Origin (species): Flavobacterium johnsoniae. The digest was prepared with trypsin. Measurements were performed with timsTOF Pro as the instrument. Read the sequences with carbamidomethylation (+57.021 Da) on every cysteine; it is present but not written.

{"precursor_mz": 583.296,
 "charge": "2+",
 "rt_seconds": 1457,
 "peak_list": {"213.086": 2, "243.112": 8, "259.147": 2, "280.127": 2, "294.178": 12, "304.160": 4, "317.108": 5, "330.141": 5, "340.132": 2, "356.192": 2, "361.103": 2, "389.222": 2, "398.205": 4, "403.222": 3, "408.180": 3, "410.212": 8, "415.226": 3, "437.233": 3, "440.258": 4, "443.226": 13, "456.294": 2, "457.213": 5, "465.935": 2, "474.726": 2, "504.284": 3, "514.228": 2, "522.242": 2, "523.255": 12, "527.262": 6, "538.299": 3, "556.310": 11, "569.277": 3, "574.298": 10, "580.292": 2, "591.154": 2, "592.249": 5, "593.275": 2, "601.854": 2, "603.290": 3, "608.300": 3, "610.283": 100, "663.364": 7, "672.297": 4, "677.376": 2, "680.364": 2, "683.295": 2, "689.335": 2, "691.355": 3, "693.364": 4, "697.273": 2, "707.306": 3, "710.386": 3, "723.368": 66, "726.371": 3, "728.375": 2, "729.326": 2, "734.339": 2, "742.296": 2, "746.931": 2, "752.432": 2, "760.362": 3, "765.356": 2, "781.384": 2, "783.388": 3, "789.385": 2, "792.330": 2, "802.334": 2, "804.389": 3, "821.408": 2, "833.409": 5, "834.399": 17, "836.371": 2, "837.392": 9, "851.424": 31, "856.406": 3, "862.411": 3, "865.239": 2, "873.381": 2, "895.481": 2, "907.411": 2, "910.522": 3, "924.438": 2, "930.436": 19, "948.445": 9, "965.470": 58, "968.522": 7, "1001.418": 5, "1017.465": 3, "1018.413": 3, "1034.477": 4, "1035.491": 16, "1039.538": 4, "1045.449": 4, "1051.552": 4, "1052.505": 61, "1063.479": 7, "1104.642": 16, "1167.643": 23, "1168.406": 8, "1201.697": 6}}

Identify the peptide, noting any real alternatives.
ISNQISNDFK
Confidence in the match: firm

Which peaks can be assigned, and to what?
y2 at 294.178, y4 at 523.255, y5 at 610.283, y6 at 723.368, y7 at 851.424, y8 at 965.470, y9 at 1052.505, b4 at 443.226, b5 at 556.310, y7-H2O at 833.409, y7-NH3 at 834.399, y8-NH3 at 948.445, y8-NH3^2+ at 474.726, b5-H2O at 538.299, p-H2O^2+ at 574.298, int SND at 317.108, int SNQ at 330.141, int NQI at 356.192

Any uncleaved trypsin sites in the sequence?
The peptide contains none.

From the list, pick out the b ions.
b4 and b5.

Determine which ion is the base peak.
The m/z 610.283 peak is y5, meaning the last 5 residues (SNDFK), charge 1+.